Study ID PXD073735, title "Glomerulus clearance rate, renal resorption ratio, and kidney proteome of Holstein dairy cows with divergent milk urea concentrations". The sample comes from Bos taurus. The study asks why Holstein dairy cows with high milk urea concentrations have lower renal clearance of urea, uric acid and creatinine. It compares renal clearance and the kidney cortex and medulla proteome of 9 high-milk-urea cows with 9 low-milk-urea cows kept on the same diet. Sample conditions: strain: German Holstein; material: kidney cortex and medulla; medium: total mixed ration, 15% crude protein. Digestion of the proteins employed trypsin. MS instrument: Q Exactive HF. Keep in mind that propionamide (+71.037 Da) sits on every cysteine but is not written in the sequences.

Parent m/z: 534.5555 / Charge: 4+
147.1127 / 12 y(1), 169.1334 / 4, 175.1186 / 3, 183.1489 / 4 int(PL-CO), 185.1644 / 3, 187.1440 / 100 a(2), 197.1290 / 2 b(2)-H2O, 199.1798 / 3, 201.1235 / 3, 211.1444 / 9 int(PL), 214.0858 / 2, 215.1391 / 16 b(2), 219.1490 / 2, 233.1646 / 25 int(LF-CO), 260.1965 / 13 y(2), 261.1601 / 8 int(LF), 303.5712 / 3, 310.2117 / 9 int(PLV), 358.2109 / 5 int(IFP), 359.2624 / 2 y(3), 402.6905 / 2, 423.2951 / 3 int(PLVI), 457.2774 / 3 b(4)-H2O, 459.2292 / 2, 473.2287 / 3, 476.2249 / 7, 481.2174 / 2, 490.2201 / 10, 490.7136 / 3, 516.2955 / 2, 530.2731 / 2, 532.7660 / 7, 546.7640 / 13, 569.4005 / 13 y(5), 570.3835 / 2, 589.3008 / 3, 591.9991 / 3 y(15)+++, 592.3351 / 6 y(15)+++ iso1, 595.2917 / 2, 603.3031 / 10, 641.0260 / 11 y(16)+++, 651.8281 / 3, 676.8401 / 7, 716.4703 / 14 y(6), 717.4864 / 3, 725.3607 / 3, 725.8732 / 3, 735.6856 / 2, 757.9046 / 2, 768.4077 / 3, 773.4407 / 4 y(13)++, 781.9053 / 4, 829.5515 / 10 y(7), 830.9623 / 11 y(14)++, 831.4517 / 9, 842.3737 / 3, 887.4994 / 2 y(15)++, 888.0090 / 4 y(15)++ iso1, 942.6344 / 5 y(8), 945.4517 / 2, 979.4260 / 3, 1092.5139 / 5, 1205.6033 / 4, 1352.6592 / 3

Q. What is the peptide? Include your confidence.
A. TLFLDNHQSHLIFPLVIK
Estimated confidence: high
Other candidates: none

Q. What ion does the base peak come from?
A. The peak at m/z 187.1440 comes from a(2), that is, the first 2 residues (TL), charge 1+, minus CO.

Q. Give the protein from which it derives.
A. Integrin alpha-8 (ITGA8, E1BNM2), residues 555 to 572.

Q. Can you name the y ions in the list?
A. y1, y2, y3, y5, y6, y7, y8, y13, y14, y15 and y16.

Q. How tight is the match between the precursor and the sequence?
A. Error -0.5 ppm vs. calculated m/z 534.5558.